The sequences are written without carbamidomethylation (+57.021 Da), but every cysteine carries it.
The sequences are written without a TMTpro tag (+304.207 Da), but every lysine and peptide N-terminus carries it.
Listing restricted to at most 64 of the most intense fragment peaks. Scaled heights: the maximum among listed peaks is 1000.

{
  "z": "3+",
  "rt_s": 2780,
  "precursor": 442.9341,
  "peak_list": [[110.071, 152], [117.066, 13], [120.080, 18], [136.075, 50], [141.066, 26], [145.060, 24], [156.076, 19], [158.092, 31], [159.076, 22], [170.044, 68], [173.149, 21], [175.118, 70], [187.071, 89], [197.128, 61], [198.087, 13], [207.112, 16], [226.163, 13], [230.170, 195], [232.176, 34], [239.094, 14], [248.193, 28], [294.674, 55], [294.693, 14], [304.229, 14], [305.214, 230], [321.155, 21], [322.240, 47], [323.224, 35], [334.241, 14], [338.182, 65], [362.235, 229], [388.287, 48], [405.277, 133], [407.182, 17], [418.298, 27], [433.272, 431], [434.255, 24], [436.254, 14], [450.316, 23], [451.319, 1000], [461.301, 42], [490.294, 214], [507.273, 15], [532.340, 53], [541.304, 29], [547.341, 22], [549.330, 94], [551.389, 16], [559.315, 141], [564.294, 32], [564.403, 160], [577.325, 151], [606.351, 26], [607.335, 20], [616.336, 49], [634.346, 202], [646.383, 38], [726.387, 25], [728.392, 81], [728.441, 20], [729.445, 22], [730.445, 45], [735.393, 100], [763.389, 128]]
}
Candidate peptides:
1. GAGSGELK (0.99)
Formula: C45[13C]14H101N11[15N]4O18 | Monoisotopic mass: 1325.7800 Da | Bond coverage: 7 of 7 | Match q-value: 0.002 | Order not fixed by the main ion series: none
Peak identities: 451.319 y1+, 226.163 y1++, 564.403 y2+, 362.235 b1+, 433.272 b2+, 490.294 b3+, 577.325 b4+, 634.346 b5+, 763.389 b6+, 559.315 b4-H2O+, 616.336 b5-H2O+, 334.241 a1+, 405.277 a2+, 549.330 a4+, 606.351 a5+, 735.393 a6+, 117.066 internal GS-CO, 145.060 internal GS, 159.076 internal GE-CO, 187.071 internal GE, 305.214 tag ion

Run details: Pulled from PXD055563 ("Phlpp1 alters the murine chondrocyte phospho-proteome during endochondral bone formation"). The sample is from Mus musculus. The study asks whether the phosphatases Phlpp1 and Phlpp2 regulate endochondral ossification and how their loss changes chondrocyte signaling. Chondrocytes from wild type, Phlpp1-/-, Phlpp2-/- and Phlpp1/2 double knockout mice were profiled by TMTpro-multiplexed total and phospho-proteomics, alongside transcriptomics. Sample conditions: material: chondrocytes; extract: total protein (unenriched); fraction: 02. Proteolytic enzyme: trypsin. Recorded on Orbitrap Fusion Lumos.